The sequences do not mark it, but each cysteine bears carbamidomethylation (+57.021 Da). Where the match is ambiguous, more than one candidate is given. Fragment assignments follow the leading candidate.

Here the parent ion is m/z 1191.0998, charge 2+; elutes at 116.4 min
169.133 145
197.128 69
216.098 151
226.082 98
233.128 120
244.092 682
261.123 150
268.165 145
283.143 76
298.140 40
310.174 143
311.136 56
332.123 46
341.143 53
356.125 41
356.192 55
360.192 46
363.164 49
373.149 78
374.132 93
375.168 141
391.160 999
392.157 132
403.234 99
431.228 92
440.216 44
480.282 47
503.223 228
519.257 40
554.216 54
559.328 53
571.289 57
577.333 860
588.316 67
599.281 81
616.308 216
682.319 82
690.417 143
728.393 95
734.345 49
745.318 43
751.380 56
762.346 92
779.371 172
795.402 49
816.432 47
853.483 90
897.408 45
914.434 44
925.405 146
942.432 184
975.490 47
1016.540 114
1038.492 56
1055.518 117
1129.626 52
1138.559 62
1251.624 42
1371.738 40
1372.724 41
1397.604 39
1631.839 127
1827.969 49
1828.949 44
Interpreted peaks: 310.17 (y2+) | 480.28 (y4+) | 577.33 (y5+) | 690.42 (y6+) | 853.48 (y7+) | 1016.54 (y8+) | 1129.63 (y9+) | 1371.74 (y11+) | 1631.84 (y13+) | 816.43 (y13++) | 1827.97 (y15+) | 244.09 (b2+) | 391.16 (b3+) | 554.22 (b4+) | 226.08 (b2-H2O+) | 373.15 (b3-H2O+) | 374.13 (b3-NH3+) | 216.10 (a2+) | 363.16 (a3+) | 169.13 (int PV-CO) | 197.13 (int PV) | 233.13 (int YP-CO) | 261.12 (int YP) | 268.17 (int IPG) | 283.14 (int FY-CO) | 311.14 (int FY) | 356.19 (int NQL) | 360.19 (int YPV) | 375.17 (int PYN) | 431.23 (int YIPG) | 440.22 (int LYY) | 503.22 (int PYNQ) | 519.26 (int YNQL) | 571.29 (int PVPYN) | 616.31 (int PYNQL) | 779.37 (int PYNQLY)
Peptide: NEFYPVPYNQLYYIPGLYK
Probability: 99%
Chemical formula: C118H161N23O30
Mass error: +3.0 ppm
Backbone bonds with an ion: 12 of 18
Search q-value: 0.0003
Measured neutral mass: 2380.185 Da

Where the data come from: Sample details: organism: human gut metagenome; material: feces. Proteins were proteolysed with trypsin. For these measurements the instrument was Q Exactive HF.